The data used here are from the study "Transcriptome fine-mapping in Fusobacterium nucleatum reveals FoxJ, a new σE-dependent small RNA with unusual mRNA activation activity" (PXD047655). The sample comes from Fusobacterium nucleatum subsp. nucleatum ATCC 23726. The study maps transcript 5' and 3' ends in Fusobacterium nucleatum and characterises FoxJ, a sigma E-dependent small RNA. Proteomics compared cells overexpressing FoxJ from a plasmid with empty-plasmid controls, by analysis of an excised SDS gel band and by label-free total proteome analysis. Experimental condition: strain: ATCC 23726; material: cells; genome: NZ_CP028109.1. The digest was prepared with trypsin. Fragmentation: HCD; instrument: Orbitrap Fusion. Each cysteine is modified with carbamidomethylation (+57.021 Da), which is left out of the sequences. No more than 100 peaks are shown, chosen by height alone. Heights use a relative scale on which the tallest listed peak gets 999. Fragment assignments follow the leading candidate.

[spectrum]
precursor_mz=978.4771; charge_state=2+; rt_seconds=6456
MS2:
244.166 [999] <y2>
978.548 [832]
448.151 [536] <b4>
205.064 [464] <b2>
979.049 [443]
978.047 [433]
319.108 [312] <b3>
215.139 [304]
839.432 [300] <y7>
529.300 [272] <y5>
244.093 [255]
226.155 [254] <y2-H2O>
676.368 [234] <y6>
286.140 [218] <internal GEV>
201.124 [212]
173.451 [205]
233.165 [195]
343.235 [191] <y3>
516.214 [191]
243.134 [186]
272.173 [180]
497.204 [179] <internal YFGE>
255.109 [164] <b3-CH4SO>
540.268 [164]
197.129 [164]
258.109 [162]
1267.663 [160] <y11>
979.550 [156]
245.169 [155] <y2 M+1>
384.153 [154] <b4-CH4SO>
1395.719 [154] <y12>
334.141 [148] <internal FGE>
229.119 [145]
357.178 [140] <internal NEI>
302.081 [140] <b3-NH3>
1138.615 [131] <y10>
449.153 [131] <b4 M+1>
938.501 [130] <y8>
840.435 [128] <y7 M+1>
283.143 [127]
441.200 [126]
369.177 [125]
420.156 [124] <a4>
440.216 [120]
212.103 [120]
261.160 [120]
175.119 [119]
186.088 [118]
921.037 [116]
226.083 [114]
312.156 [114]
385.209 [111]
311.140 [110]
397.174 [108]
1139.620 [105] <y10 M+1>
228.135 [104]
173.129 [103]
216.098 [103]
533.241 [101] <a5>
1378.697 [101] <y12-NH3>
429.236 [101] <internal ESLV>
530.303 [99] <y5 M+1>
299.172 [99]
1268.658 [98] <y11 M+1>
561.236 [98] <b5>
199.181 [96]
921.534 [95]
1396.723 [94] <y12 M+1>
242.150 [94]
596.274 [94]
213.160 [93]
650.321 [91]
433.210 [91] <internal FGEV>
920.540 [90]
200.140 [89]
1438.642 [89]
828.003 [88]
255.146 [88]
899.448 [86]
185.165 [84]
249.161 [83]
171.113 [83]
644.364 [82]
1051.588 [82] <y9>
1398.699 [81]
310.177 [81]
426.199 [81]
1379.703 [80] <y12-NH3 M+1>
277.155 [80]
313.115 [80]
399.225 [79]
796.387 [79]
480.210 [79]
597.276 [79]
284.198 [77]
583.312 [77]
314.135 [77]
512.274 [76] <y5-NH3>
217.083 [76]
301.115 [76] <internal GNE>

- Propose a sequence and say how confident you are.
  M(ox)GNEIQESLVYFGEVPK (confident, 99%)

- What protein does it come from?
  DNA-directed RNA polymerase subunit beta (rpoB, Q8RHI6), residues 109 to 125.

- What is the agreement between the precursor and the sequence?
  Expected m/z 978.4746; deviation +2.6 ppm.

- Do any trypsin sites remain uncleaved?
  No, none.